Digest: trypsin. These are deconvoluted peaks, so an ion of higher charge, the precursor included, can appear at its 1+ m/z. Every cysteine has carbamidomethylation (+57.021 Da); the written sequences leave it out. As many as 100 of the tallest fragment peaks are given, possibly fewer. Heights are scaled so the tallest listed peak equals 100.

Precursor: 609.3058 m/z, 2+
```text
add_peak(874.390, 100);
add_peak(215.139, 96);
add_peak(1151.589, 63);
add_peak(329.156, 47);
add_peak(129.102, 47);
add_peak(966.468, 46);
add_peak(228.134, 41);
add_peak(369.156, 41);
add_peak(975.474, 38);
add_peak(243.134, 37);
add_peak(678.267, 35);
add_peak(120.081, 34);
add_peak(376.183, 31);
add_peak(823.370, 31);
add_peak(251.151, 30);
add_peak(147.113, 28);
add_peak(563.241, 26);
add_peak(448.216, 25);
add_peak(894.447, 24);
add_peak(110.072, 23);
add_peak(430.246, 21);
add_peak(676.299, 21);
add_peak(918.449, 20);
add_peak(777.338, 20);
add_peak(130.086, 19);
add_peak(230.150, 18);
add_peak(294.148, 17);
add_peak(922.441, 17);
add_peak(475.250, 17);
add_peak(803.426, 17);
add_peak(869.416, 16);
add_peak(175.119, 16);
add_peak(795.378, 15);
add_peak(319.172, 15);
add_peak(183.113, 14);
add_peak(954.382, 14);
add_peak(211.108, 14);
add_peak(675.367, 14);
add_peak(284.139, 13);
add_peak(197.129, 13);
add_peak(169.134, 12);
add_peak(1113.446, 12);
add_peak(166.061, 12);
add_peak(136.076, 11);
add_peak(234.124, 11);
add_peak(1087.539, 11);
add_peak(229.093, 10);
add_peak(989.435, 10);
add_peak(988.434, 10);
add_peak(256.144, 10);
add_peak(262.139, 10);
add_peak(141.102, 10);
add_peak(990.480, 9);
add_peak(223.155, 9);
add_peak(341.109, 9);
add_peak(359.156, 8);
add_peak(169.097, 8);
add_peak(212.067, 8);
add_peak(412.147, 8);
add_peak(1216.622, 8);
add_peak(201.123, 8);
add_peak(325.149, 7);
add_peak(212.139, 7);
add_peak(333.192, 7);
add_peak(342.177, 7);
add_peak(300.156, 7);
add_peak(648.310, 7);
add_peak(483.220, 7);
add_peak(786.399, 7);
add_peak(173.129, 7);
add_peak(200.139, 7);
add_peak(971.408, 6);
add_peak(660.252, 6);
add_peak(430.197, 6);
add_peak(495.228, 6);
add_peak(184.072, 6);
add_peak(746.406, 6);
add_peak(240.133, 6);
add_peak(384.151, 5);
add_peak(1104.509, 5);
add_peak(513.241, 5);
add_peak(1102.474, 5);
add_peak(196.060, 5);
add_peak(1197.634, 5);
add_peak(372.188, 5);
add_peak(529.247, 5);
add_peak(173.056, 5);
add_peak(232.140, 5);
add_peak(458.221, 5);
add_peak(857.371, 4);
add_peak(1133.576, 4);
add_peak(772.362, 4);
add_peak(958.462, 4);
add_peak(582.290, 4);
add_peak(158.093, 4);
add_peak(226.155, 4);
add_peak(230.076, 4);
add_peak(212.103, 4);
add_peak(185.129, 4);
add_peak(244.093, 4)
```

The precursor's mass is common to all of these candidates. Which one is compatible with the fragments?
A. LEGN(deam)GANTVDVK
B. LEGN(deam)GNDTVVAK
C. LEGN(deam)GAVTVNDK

Choose C, LEGN(deam)GAVTVNDK. How many b and y ions match? 9 for A, 8 for B and 12 for C.

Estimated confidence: 99%
What each peak is: y1-H2O 129.10, y1-NH3 130.09, y1 147.11, a2 215.14, int GAV 228.13, int GN(deam)G 230.08, b2 243.13, int N(deam)GA 244.09, y2 262.14, b3 300.16, y3-NH3 359.16, y3 376.18, int TVND 430.20, y4-NH3 458.22, y4 475.25, y6 675.37, y7 746.41, y8-NH3 786.40, y8 803.43, y9 918.45, y10 975.47, y11 1104.51